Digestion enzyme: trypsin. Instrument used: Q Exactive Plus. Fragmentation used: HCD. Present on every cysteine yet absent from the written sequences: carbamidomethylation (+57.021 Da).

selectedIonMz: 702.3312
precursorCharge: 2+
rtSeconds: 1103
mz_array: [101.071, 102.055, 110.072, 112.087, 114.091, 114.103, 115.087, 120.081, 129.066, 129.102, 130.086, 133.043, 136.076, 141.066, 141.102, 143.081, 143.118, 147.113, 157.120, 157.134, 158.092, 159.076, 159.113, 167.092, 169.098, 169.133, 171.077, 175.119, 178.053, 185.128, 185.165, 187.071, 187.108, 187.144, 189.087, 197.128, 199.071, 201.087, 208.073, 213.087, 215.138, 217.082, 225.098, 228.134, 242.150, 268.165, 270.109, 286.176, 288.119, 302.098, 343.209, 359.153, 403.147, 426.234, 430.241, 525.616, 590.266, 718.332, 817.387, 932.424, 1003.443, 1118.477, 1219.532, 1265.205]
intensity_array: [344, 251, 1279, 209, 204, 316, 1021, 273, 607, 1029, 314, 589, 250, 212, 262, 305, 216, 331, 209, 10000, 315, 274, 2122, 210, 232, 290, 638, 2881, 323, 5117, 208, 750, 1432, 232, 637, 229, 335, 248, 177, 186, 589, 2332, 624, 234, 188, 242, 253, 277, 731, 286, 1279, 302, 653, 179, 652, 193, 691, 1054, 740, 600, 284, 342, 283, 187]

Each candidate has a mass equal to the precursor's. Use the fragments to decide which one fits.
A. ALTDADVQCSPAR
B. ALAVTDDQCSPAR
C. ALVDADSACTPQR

Candidate A: ALTDADVQCSPAR. A count of matched b and y ions gives 12 for A, 7 for B and 3 for C.

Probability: 99%
Peak annotations:
101.071	imm(Q)
112.087	imm(R-NH3)
133.043	imm(C(cam))
141.102	PA-CO internal
157.134	a2
158.092	y1-NH3
159.076	DA-CO internal
169.098	PA internal
175.119	y1
185.128	b2
187.071	DA internal
187.144	LT-CO internal
189.087	TD-CO internal
197.128	LT-H2O internal
199.071	TD-H2O internal
215.138	LT internal
217.082	TD internal
228.134	VQ internal
268.165	b3-H2O
270.109	TDA-H2O internal
286.176	b3
288.119	TDA internal
302.098	DAD internal
343.209	y3
403.147	TDAD internal
430.241	y4
590.266	y5
718.332	y6
817.387	y7
932.424	y8
1003.443	y9
1118.477	y10
1219.532	y11